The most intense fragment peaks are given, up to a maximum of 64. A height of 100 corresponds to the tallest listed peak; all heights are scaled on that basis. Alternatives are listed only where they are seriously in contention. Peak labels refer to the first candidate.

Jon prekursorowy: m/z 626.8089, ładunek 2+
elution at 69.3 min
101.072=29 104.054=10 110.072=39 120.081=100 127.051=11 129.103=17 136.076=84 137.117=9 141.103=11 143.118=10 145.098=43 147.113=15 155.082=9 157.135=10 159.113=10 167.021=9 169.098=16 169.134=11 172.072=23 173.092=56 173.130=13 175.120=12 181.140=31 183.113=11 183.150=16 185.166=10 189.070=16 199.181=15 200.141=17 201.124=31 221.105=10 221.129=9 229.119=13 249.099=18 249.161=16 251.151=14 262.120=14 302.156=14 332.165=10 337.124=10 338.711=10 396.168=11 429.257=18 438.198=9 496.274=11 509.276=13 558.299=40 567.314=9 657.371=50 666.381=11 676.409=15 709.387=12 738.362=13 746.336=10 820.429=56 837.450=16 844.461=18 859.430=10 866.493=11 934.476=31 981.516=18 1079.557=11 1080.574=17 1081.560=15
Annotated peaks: 120.081 -> Imm-F, 136.076 -> Imm-Y, 820.429 -> y6, 657.371 -> y5, 558.299 -> y4, 934.476 -> y7, 181.140 -> y1, 172.072 -> b2, 429.257 -> y3
Leading candidate: GNFNYVEFTR[Label:13C(6)]
Conf.: 99%
PTMs: a heavy SILAC label on R10 | Theoretical neutral mass: 1251.5980 Da | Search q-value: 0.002 | Protein match: Myosin regulatory light polypeptide 9 (MYL9, P24844) | Taxon: Homo sapiens | Measured neutral mass: 1251.603 Da

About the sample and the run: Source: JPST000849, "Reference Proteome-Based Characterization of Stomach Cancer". Organism of origin: Homo sapiens. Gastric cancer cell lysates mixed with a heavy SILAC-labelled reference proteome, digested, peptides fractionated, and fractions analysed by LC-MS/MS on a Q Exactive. Conditions of this sample: strain: SNU-16; material: cells; health: stomach cancer; fraction: fraction 6. The protease here was trypsin. The spectra come from Q Exactive, and fragmentation was by HCD.